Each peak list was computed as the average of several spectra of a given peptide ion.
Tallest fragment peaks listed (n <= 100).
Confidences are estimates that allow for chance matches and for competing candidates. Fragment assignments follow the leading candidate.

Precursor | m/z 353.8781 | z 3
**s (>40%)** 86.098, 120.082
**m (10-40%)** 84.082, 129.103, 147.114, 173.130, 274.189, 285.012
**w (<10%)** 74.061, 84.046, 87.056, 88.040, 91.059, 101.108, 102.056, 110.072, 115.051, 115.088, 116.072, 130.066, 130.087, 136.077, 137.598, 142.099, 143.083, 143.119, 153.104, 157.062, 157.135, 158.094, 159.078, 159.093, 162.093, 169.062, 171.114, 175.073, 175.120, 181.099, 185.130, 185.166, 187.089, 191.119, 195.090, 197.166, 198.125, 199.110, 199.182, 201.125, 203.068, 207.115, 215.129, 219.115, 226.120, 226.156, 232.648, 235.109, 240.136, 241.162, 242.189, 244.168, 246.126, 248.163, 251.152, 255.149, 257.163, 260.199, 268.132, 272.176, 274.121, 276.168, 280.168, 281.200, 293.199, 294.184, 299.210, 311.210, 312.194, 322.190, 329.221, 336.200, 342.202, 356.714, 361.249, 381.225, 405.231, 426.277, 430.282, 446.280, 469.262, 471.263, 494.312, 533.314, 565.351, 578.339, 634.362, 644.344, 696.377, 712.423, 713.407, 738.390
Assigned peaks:
m/z 147.114: y1+ +K
m/z 74.061: y1++
m/z 260.199: y2+ +L
m/z 446.280: y3+ +W
m/z 533.314: y4+ +S
m/z 634.362: y5+ +T
m/z 329.221: b3+ +KSI
m/z 426.277: b4+ +P
m/z 129.103: y1-H2O+
m/z 130.087: y1-NH3+
m/z 242.189: y2-H2O+
m/z 215.129: y3-NH3++
m/z 713.407: y6-H2O+
m/z 198.125: b2-H2O+
m/z 199.110: b2-NH3+
m/z 311.210: b3-H2O+
m/z 312.194: b3-NH3+
m/z 101.108: a1+
m/z 84.082: immonium K-NH3
m/z 86.098: immonium L/I
m/z 159.093: immonium W
Sequence: KSIPTSWLK (0.99)
Calculated monoisotopic mass: 1058.6124 Da; Share of listed intensity explained: 46%; Protein: Ribosomal large subunit pseudouridine synthase E (rluE, P75966); Position in protein: 161-169

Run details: Sample species: Escherichia coli. Fragmented using HCD.